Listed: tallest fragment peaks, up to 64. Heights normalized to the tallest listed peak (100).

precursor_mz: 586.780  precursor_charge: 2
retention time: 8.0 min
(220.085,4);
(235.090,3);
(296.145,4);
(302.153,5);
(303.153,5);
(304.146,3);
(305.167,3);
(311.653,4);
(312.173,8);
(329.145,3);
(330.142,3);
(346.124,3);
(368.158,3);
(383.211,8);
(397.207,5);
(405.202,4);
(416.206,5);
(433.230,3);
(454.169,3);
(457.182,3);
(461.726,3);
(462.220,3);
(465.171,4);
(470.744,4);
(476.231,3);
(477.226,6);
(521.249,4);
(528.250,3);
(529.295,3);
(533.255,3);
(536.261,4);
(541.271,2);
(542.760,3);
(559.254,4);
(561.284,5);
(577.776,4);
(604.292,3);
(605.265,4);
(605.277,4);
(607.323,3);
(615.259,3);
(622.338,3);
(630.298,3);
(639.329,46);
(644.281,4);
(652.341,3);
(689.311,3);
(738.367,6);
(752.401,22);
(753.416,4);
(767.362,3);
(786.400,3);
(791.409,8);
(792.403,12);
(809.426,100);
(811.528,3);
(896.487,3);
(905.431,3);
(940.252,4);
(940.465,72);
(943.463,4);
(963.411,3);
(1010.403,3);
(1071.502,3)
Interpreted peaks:
- 311.653: y5-NH3^2+
- 312.173: y2
- 346.124: b3-H2O
- 383.211: y3
- 462.220: y8-NH3^2+
- 470.744: y8^2+
- 536.261: y9^2+
- 577.776: p-H2O^2+
- 639.329: y5
- 644.281: b6-H2O
- 752.401: y6
- 792.403: y7-NH3
- 809.426: y7
- 940.465: y8
- 1071.502: y9
Assignment: TMMGLQQAHR, 99%
Modified residues: none; Chemical formula: C47H81N17O14S2; Backbone bonds with an ion: 7 of 9

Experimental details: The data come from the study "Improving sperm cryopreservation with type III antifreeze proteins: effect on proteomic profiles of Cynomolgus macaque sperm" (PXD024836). Recorded for this sample: organism: Macaca fascicularis; material: sperm. The enzyme used for digestion was trypsin. MS used: timsTOF Pro.